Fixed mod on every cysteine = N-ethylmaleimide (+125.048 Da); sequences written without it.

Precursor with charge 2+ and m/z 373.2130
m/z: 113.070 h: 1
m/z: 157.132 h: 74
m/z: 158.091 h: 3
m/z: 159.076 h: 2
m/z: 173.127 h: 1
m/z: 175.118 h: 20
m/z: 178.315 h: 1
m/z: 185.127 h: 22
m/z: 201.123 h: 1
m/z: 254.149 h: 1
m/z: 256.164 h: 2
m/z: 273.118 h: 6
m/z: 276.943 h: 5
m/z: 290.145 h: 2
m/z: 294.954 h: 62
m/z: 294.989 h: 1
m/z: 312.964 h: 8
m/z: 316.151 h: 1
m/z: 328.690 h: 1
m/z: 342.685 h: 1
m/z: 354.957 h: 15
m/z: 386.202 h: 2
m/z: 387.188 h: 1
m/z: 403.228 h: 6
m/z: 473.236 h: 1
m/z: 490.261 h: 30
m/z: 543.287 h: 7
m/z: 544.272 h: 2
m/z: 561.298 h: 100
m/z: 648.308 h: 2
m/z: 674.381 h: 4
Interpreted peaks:
  175.118 y1 +R
  290.145 y2 +D
  403.228 y3 +L
  490.261 y4 +S
  561.298 y5 +A
  674.381 y6 +L
  185.127 b2 +AL
  256.164 b3 +A
  158.091 y1-17
  273.118 y2-17
  386.202 y3-17
  473.236 y4-17
  543.287 y5-18
  544.272 y5-17
  328.690 y6-18(2+)
  157.132 a2
  159.076 internal AS
  173.127 internal SL-28
  201.123 internal SL
  316.151 internal SLD
  387.188 internal ASLD
Peptide call: ALASLDR
Reliability: 0.90
Alternatives: AIASLDR (prob. 0.05)
Leucine and isoleucine cannot be told apart here.
Calculated monoisotopic mass: 744.4130 Da
Matched intensity: 75%
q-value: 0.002
Observed mass: 744.411 Da
Order taken from the database: none

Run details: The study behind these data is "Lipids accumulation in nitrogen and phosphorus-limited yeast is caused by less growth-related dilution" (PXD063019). Species in the dataset: Yarrowia lipolytica and Rhodotorula toruloides. Sample conditions: strain: IFO0880; material: cells; method: label-free data-dependent acquisition, Orbitrap Fusion Lumos. Proteins were digested with trypsin. Fragmentation | HCD.